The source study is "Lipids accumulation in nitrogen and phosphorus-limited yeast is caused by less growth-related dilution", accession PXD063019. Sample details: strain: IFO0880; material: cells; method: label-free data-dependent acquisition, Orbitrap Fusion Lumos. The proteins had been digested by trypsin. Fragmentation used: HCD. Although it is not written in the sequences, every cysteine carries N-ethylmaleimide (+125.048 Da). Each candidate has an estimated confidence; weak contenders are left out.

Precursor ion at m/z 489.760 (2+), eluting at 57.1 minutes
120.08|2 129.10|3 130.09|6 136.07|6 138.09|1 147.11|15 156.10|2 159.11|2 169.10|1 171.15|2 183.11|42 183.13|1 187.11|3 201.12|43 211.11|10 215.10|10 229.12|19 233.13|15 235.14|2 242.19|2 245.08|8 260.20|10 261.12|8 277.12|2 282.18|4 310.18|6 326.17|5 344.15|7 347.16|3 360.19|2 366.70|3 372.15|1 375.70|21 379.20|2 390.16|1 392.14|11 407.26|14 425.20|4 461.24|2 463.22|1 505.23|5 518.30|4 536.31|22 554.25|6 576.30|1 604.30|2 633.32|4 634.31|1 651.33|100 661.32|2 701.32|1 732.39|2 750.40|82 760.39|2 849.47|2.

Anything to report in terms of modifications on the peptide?
No modification to report.

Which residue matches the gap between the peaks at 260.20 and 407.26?
Taking the difference yields 147.06, in agreement with phenylalanine (F), residue mass 147.07.

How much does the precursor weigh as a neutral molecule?
977.505 Da, found by subtracting 1.00728 from the m/z and multiplying the difference by 2.

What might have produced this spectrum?
EVVDEFLK
Match probability: 99%
Also possible: -

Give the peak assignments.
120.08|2[immonium F] 129.10|3[y1-H2O] 130.09|6[y1-NH3] 136.07|6[n/a] 138.09|1[n/a] 147.11|15[y1] 156.10|2[n/a] 159.11|2[n/a] 169.10|1[n/a] 171.15|2[n/a] 183.11|42[n/a] 183.13|1[n/a] 187.11|3[VD-CO internal] 201.12|43[a2] 211.11|10[b2-H2O] 215.10|10[VD internal] 229.12|19[b2] 233.13|15[n/a] 235.14|2[n/a] 242.19|2[y2-H2O] 245.08|8[DE internal] 260.20|10[y2] 261.12|8[n/a] 277.12|2[EF internal] 282.18|4[n/a] 310.18|6[b3-H2O] 326.17|5[y5 2+] 344.15|7[VDE internal] 347.16|3[n/a] 360.19|2[n/a] 366.70|3[y6-H2O 2+] 372.15|1[n/a] 375.70|21[y6 2+] 379.20|2[n/a] 390.16|1[n/a] 392.14|11[DEF internal] 407.26|14[y3] 425.20|4[b4-H2O] 461.24|2[n/a] 463.22|1[n/a] 505.23|5[DEFL internal] 518.30|4[y4-H2O] 536.31|22[y4] 554.25|6[b5-H2O] 576.30|1[n/a] 604.30|2[n/a] 633.32|4[y5-H2O] 634.31|1[y5-NH3] 651.33|100[y5] 661.32|2[n/a] 701.32|1[b6-H2O] 732.39|2[y6-H2O] 750.40|82[y6] 760.39|2[n/a] 849.47|2[y7].

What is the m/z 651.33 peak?
The ion at m/z 651.33 is y5, corresponding to the last 5 residues (DEFLK), charge 1+.

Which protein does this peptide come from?
RHTO0S18e01684g1_1 (RHTO0S_18e01684g, A0A061BN77, Rhodotorula toruloides), residues 64 to 71; the same sequence is also encoded elsewhere (other genes: 2).

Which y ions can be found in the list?
y1, y2, y3, y4, y5, y6 and y7.